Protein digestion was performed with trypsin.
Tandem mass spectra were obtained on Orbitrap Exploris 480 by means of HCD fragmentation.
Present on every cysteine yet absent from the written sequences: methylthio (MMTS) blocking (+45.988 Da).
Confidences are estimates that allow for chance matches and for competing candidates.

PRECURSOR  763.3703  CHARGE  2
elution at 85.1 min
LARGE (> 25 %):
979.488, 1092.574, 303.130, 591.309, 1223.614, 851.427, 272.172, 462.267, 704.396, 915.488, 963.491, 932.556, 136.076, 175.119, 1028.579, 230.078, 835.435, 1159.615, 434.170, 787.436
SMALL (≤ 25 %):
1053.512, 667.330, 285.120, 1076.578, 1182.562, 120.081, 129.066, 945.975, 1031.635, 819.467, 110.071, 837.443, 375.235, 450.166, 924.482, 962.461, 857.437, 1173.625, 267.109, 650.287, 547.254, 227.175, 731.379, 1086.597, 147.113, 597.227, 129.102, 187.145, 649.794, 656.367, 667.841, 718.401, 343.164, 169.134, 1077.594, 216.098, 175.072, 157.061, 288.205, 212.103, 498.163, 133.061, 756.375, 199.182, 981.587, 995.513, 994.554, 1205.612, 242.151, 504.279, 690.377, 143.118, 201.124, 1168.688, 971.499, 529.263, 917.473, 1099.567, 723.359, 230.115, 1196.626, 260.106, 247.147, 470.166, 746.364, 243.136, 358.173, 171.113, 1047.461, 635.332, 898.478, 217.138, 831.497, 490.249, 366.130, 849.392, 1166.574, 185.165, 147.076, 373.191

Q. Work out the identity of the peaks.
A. 175.12 -> y(1), 288.21 -> y(2), 375.24 -> y(3), 462.27 -> y(4), 591.31 -> y(5), 704.40 -> y(6), 851.43 -> y(7), 979.49 -> y(8), 490.25 -> y(8)++, 1092.57 -> y(9), 1223.61 -> y(10), 175.07 -> b(2), 303.13 -> b(3), 434.17 -> b(4), 547.25 -> b(5), 787.44 -> y(7)-CH4SO, 915.49 -> y(8)-CH4SO, 962.46 -> y(8)-NH3, 1028.58 -> y(9)-CH4SO, 1159.62 -> y(10)-CH4SO, 1205.61 -> y(10)-H2O, 667.33 -> y(11)-H2O++, 157.06 -> b(2)-H2O, 285.12 -> b(3)-H2O, 147.08 -> a(2), 373.19 -> internal QML

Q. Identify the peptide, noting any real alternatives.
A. SSQMLQM[Oxidation]LESSLR 99%